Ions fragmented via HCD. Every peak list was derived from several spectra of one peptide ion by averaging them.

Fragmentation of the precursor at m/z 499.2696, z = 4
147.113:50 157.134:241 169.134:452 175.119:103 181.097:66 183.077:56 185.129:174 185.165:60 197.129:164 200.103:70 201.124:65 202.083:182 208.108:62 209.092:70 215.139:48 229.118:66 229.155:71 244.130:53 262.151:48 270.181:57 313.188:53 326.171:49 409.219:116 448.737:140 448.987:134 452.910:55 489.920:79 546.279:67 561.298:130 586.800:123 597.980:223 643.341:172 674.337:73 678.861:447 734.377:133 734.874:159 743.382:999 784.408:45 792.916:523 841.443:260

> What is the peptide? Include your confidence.
LAQPVEAINRVEQHFSR (0.99)

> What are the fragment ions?
y1 +R: 175.119
y2 +S: 262.151
y3 +F: 409.219
y4 +H: 546.279
y5 +Q: 674.337
y9 2+: 586.800
y10 2+ +I: 643.341
y11 2+ +A: 678.861
y11 3+: 452.910
y12 2+ +E: 743.382
y13 2+ +V: 792.916
y14 2+ +P: 841.443
y14 3+: 561.298
b2 +LA: 185.129
b3 +Q: 313.188
y12-H2O 2+: 734.377
y12-NH3 2+: 734.874
a2: 157.134
internal PV-CO: 169.134
internal PV: 197.129
internal AQ: 200.103
internal VE-CO: 201.124
internal VE: 229.118
internal PVE: 326.171

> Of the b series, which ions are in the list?
b2 and b3.

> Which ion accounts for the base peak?
The peak at m/z 743.382 comes from y12 2+, that is, the last 12 residues (EAINRVEQHFSR), charge 2+.